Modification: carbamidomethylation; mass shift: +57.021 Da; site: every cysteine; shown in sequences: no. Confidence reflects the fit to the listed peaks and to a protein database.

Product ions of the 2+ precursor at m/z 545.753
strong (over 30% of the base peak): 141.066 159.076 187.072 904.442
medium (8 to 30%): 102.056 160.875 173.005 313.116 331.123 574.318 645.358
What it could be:
* GESGDAAQVEK [probable, 90%]
Chemical formula: C43H71N13O20
Explained intensity: 80%
Bonds covered: 4 of 10
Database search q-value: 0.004
Order not fixed by the main ion series: G1-E2, S3-G4, A7-K11
Labelled peaks: 574.32 y5 | 645.36 y6 | 904.44 y9 | 187.07 b2 | 331.12 b4 | 313.12 b4-H2O | 159.08 a2 | 102.06 Imm-E

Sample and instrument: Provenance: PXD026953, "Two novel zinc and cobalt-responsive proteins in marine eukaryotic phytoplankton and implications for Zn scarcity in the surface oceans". The study asks how marine diatoms respond at the proteome level to scarce zinc and cobalt, and identifies two Zn/Co responsive proteins (ZCRP-A and ZCRP-B). In this dataset, Thalassiosira pseudonana cultures grown with added zinc (no cobalt) or with a range of added cobalt (no zinc) were analysed by label-free global proteomics. Sample details: organism: Thalassiosira pseudonana; strain: CCMP1335; material: whole cells; treatment: zinc added (no cobalt); time: log phase; medium: EDTA-buffered trace metal seawater medium. Digest: trypsin. Spectra were acquired on Q Exactive.